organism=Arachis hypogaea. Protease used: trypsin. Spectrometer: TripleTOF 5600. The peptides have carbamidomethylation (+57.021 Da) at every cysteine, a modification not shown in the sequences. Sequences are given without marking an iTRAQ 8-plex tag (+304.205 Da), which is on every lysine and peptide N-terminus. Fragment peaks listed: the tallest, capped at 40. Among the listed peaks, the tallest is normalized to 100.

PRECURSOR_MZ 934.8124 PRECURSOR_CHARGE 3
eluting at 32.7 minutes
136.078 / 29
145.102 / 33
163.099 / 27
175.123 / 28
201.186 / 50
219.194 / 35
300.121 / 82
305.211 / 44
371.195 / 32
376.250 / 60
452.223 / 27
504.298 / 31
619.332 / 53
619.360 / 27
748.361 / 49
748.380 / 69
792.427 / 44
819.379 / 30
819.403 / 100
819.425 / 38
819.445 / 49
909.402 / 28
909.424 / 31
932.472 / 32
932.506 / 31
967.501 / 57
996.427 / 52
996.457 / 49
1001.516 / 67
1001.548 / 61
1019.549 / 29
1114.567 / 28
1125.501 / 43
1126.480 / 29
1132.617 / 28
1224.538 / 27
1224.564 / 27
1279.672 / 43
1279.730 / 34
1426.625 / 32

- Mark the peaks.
    300.121 int. PSD
  748.380 b4
  1001.516 b7-H2O
  376.250 b1
  619.332 b3
  996.457 y9
  1125.501 y10
  1279.672 b9
  819.425 b5
  1426.625 y13
  932.506 b6
  909.424 y8
  136.078 immonium Y
  1019.549 b7
  1132.617 b8
  1224.564 y11
  452.223 y3

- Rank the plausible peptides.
  AQDEALSLFPSDVESGSNQANYR 0.99

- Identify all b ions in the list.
  b1, b3, b4, b5, b6, b7, b8 and b9.

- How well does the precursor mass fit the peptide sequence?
  Compared with the calculated m/z (934.7876), the error amounts to +26.5 ppm.

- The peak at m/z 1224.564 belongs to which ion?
  The m/z 1224.564 peak is y11, meaning the last 11 residues (VESGSNQANYR), charge 1+.

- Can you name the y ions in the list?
  y3, y8, y9, y10, y11 and y13.